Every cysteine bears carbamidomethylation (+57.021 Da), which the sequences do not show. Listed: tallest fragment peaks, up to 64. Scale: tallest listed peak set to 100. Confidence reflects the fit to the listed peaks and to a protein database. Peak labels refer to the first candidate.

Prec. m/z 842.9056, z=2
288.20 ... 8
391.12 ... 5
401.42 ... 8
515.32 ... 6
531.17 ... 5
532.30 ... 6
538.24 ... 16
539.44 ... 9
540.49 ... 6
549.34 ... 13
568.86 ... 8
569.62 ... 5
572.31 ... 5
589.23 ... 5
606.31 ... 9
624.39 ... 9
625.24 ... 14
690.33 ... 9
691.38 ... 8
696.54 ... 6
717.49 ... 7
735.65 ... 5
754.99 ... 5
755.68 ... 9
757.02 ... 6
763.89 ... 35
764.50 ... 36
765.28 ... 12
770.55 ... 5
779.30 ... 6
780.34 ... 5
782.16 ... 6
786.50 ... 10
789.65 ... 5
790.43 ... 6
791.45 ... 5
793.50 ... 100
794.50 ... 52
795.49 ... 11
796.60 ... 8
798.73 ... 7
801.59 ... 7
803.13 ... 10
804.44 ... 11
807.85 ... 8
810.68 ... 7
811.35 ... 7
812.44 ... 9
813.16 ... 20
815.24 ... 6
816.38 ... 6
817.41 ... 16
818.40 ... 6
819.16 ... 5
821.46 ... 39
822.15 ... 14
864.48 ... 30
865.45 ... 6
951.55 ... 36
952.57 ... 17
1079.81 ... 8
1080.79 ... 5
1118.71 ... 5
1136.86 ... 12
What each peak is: 401.42 -> y3 +LIR, 538.24 -> y4 +H, 625.24 -> y5 +S, 696.54 -> y6 +A, 793.50 -> y7 +P, 864.48 -> y8 +A, 951.55 -> y9 +S, 1079.81 -> y10 +Q, 1136.86 -> y11 +G, 568.86 -> y11^2, 763.89 -> y14^2 +FNE, 549.34 -> b4, 606.31 -> b5 +G, 821.46 -> b7 +QS, 1118.71 -> y11-H2O, 624.39 -> y12-H2O^2, 531.17 -> b4-H2O, 532.30 -> b4-NH3, 589.23 -> b5-NH3, 804.44 -> b7-NH3, 690.33 -> y13^2 or b13-H2O^2, 794.50 -> y7 M+1, 865.45 -> y8 M+1, 952.57 -> y9 M+1, 1080.79 -> y10 M+1
Potential peptides: {"(+43.01)-DFNEGQSAPASHLIR": "85%"}
PTMs: carbamylation on the N-terminus
Theoretical neutral mass: 1683.7965 Da
Protein: Tumor protein p73 (TP73, O15350)
Observed mass: 1683.797 Da

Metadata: The biological source of the sample is Homo sapiens. The sample: strain: 38HK (HPV38 E6/E7-transformed keratinocytes); material: nuclear protein extract; extract: tandem affinity purification (IgG then calmodulin). Digestion was done with trypsin. Instrument = LTQ Orbitrap Elite; fragmentation = CID. Low-resolution MS/MS; allow 0.5 m/z on fragment masses.